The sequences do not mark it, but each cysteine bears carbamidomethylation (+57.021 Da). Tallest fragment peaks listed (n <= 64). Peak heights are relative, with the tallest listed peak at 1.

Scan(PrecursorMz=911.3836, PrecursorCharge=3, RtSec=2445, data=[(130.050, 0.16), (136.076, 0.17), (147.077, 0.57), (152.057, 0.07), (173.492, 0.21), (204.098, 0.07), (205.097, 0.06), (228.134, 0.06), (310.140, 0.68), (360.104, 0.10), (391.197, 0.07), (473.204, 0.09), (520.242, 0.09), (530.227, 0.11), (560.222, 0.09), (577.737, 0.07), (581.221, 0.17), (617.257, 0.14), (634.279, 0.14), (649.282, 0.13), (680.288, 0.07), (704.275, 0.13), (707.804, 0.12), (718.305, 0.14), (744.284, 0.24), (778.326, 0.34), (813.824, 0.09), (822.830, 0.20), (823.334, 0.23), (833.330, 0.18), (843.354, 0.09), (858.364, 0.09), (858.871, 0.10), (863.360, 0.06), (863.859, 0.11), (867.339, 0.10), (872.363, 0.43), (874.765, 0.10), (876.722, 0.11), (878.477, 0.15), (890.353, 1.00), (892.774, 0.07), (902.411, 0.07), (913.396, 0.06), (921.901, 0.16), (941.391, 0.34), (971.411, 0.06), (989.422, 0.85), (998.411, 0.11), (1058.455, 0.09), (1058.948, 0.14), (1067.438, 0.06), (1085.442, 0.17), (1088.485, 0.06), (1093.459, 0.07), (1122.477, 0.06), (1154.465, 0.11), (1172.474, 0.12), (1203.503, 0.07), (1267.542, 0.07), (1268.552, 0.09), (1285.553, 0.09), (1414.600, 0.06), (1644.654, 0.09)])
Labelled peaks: 890.353 = y8 | 989.422 = y9 | 310.140 = y2 | 147.077 = y1 | 778.326 = b6 | 941.391 = b7 | 833.330 = y7 | 1085.442 = b9 | 136.076 = imm(Y) | 130.050 = y1-17 | 617.257 = y5 | 718.305 = y6 | 649.282 = b5 | 1172.474 = b10 | 530.227 = y4 | 1154.465 = b10-18 | 998.411 = b8 | 360.104 = EDD internal | 1268.552 = b11-18+i | 520.242 = b4 | 1644.654 = b14 | 473.204 = y3 | 1285.553 = b11 | 1267.542 = b11-18 | 391.197 = b3 | 971.411 = y9-18 | 228.134 = b2 | 913.396 = a7 | 1088.485 = y10 | 1414.600 = b12 | 1067.438 = b9-18
First choice: QVYEEEYGSSLEDDVVGDTSGYYQ (very strong)
PTMs: none | Elemental formula: C118H166N26O49 | Calculated monoisotopic mass: 2731.1297 Da | Error: -0.3 ppm | Intensity explained: 61% | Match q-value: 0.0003 | Protein: Annexin A5 (ANXA5, P08758) | Residues: 127-150 | Specificity: one end was not made by the enzyme | Order not shown by the fragments: Q1-V2

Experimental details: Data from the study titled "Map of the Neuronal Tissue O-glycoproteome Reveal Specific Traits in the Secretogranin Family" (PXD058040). Sample from Homo sapiens. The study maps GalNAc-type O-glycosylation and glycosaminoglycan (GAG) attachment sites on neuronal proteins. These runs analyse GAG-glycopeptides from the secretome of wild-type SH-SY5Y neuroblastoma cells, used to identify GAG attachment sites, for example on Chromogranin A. Recorded for this sample: strain: SH-SY5Y; material: conditioned culture medium (secretome); genotype: wild type; medium: serum-free RPMI. Digestion of the proteins employed trypsin. MS instrument: Orbitrap Fusion | fragmentation: HCD.